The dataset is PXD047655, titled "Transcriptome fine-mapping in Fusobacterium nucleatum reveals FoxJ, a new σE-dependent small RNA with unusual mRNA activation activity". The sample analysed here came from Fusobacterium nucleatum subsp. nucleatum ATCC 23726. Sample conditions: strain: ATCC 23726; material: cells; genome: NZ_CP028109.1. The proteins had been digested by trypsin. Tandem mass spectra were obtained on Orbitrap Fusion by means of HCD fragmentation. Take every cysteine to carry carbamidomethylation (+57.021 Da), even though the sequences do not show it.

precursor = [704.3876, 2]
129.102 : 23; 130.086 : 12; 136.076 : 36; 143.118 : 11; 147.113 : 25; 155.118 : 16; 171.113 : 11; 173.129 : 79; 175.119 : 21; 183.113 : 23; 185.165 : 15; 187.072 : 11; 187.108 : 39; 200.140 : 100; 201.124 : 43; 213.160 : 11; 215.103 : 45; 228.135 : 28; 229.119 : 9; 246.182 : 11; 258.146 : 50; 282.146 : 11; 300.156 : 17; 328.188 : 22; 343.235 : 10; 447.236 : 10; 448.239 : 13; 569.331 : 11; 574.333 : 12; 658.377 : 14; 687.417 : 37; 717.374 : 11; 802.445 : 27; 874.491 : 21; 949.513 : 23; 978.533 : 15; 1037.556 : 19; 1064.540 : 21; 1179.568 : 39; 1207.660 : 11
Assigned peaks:
m/z 147.113: y1 +K
m/z 246.182: y2 +V
m/z 874.491: y8
m/z 1037.556: y9 +Y
m/z 1207.660: y11 +GL
m/z 201.124: b2 +SI
m/z 258.146: b3 +G
m/z 129.102: y1-H2O
m/z 130.086: y1-NH3
m/z 183.113: b2-H2O
m/z 173.129: a2
m/z 282.146: internal GEL-H2O
m/z 300.156: internal GEL
m/z 136.076: Y immonium
Best candidate: SIGLYSEGELIVK [0.99]
Elemental formula: C64H106N14O21
Explained intensity: 40%
Backbone bonds with an ion: 6 of 12
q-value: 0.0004
Source protein: Fusobacterium outer membrane protein family (HMPREF0397_1154, D5RD69)
Neutral mass: 1406.761 Da
Order not fixed by the main ion series: S1-I2, S6-I11